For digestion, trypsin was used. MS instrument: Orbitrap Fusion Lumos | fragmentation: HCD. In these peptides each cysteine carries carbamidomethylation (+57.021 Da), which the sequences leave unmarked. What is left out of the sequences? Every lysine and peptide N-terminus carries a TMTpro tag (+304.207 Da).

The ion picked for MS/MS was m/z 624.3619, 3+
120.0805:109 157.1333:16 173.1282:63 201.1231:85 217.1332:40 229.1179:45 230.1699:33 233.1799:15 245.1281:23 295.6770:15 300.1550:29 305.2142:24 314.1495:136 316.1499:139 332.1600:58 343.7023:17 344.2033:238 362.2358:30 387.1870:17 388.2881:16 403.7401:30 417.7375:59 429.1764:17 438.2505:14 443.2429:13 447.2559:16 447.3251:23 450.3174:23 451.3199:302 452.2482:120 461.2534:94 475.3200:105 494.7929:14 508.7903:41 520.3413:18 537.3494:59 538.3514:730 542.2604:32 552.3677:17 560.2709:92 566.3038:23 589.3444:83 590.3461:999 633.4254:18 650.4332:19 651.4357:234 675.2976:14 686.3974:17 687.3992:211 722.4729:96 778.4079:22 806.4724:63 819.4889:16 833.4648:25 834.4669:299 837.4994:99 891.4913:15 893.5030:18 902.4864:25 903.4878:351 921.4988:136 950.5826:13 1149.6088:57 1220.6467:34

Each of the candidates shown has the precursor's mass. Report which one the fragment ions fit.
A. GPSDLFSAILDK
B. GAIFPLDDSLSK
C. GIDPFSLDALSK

Candidate C, GIDPFSLDALSK.

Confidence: very strong
Peak labels: immonium F = 120.0805; SL-CO internal = 173.1282; SL internal = 201.1231; PF-CO internal = 217.1332; ID internal = 229.1179; PF internal = 245.1281; LDA internal = 300.1550; intact tag = 305.2142; PFS-H2O internal = 314.1495; SLD internal = 316.1499; PFS internal = 332.1600; b1 = 362.2358; SLDA internal = 387.1870; a2 = 447.3251; y1 = 451.3199; b2 = 475.3200; y2-H2O = 520.3413; y2 = 538.3514; PFSLD internal = 560.2709; b3 = 590.3461; y3-H2O = 633.4254; y3 = 651.4357; b4 = 687.3992; y4 = 722.4729; a5 = 806.4724; y5-H2O = 819.4889; b5 = 834.4669; y5 = 837.4994; a6 = 893.5030; b6-H2O = 903.4878; b6 = 921.4988; y6 = 950.5826; b8 = 1149.6088; b9 = 1220.6467